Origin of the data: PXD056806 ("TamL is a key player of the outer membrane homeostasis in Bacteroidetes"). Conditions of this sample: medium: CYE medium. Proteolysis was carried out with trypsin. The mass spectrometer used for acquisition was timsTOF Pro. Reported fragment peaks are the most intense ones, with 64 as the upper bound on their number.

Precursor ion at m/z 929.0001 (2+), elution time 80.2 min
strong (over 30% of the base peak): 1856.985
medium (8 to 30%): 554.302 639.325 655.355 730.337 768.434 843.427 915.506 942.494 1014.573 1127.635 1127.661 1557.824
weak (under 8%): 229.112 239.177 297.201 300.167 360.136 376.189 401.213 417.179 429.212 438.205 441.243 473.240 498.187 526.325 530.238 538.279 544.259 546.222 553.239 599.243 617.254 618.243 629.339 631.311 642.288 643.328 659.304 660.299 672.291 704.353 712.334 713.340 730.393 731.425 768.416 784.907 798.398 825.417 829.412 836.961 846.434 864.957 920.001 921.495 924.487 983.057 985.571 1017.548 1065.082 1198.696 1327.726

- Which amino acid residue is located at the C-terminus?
  R (arginine).

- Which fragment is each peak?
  {"b2": 300.167, "b3": 401.213, "int WTE": 417.179, "int WTEE": 546.222, "y4": 554.302, "a5": 631.311, "y5": 655.355, "b5": 659.304, "b6-H2O": 712.334, "b6": 730.337, "y6": 768.434, "b7-H2O": 825.417, "b7": 843.427, "y7": 915.506, "precursor-H2O^2": 920.001, "b8-H2O": 924.487, "b8": 942.494, "y8": 1014.573, "y9": 1127.661, "y10": 1198.696, "y11": 1327.726, "y13": 1557.824, "precursor": 1856.985}

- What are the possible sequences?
  IWTEEAIVFITELHR (99%)

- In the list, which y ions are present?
  y4, y5, y6, y7, y8, y9, y10, y11 and y13.

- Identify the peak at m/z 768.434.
  m/z 768.434 is due to y6, that is, the last 6 residues (ITELHR), charge 1+.

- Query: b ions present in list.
  b2, b3, b5, b6, b7 and b8.

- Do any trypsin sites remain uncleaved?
  No, none.